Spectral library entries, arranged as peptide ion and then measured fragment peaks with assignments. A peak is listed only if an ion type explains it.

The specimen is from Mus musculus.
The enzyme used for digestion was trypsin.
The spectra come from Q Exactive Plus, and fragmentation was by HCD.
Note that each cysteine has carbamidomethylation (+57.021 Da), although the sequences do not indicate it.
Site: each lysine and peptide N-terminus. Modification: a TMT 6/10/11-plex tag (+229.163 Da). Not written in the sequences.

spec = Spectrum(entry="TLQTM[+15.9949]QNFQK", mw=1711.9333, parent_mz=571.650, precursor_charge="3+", mass_to_charge=np.array([101.0710, 120.0804, 230.1690, 243.1075, 244.1566, 276.0993, 303.2224, 331.2160, 376.2737, 416.3050, 426.2892, 444.2996, 486.3214, 487.3049, 504.3318, 544.3629, 550.3172, 651.3988, 655.3943, 673.4045, 748.4153, 765.4426, 820.4398, 876.4704]), y=np.array([173, 348, 1000, 64, 48, 46, 44, 334, 878, 105, 49, 623, 63, 264, 540, 188, 97, 345, 265, 357, 62, 121, 97, 64]), assignment=["immonium Q", "immonium F", "cleaved tag", "int. QN", "y2-NH3^2", "int. M[+15.9949]Q", "a1", "b1", "y1", "a2", "b2-H2O", "b2", "y2-H2O", "y2-NH3", "y2", "a3", "precursor-CH4SO^3", "y3", "b4-H2O", "b4", "y4-NH3", "y4", "b5", "y5-NH3"])
Reliability: 99%

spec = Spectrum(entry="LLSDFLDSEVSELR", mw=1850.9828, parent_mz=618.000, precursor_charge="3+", mass_to_charge=np.array([102.0551, 120.0807, 158.0921, 175.0707, 175.1184, 183.1127, 185.0553, 189.0860, 199.0706, 201.1228, 203.0657, 217.0812, 229.1171, 230.1695, 271.1755, 288.2019, 298.1388, 314.0973, 315.2577, 316.1494, 330.1648, 332.1082, 343.2531, 376.1852, 417.2444, 456.3367, 487.2500, 504.2761, 525.3592, 543.3683, 603.3438, 640.3849, 658.3949, 714.3762, 732.3857, 777.4669, 805.4625, 819.4166, 916.4349, 918.5486, 934.4436, 1033.5720, 1047.5228, 1102.5958, 1120.6025]), y=np.array([62, 625, 50, 23, 238, 29, 39, 58, 56, 30, 30, 138, 60, 187, 96, 346, 74, 92, 60, 25, 11, 32, 149, 21, 49, 133, 22, 272, 27, 59, 290, 24, 1000, 27, 80, 99, 443, 175, 52, 48, 170, 46, 20, 17, 12]), assignment=["immonium E", "immonium F", "y1-NH3", "int. SD-CO", "y1", "int. LS-H2O", "int. SD-H2O", "int. SE-CO", "int. SE-H2O", "int. LS", "int. SD", "int. SE", "int. LD", "cleaved tag", "y2-NH3", "y2", "int. LSD-H2O", "int. DSE-H2O", "a1", "int. LSD", "int. SEL", "int. DSE", "b1", "int. DFL", "y3", "b2", "y4-NH3", "y4", "b3-H2O", "b3", "y5", "b4-H2O", "b4", "y6-H2O", "y6", "a5", "b5", "y7", "y8-H2O", "b6", "y8", "b7", "y9", "b8-H2O", "b8"])
Reliability: 99%

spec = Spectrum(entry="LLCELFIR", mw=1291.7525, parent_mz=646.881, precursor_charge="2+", mass_to_charge=np.array([102.0552, 112.0868, 120.0806, 133.0427, 157.1080, 158.0919, 175.1184, 230.1694, 233.1637, 243.1330, 261.1591, 271.1755, 274.1209, 288.2016, 290.0795, 315.2581, 343.2531, 403.1626, 418.2437, 428.3424, 435.2696, 456.3365, 516.2480, 548.3538, 550.2324, 616.3663, 637.8716, 677.3978, 717.4128, 745.4083, 830.4967, 837.4251, 858.4918, 950.5077, 977.5625, 1005.5590]), y=np.array([71, 64, 598, 78, 37, 176, 951, 1000, 169, 44, 98, 187, 84, 97, 97, 261, 415, 184, 111, 43, 62, 255, 45, 297, 37, 198, 37, 64, 144, 723, 85, 104, 444, 239, 54, 217]), assignment=["immonium E", "immonium R-NH3", "immonium F", "immonium C(cam)", "y1-H2O", "y1-NH3", "y1", "cleaved tag", "int. LF-CO", "int. EL", "int. LF", "y2-NH3", "int. LC", "y2", "int. CE", "a1", "b1", "int. LCE", "y3-NH3", "a2", "y3", "b2", "int. LCEL", "y4", "int. CELF", "b3", "precursor-H2O^2", "y5", "a4", "b4", "a5", "y6", "b5", "y7", "a6", "b6"])
Reliability: 99%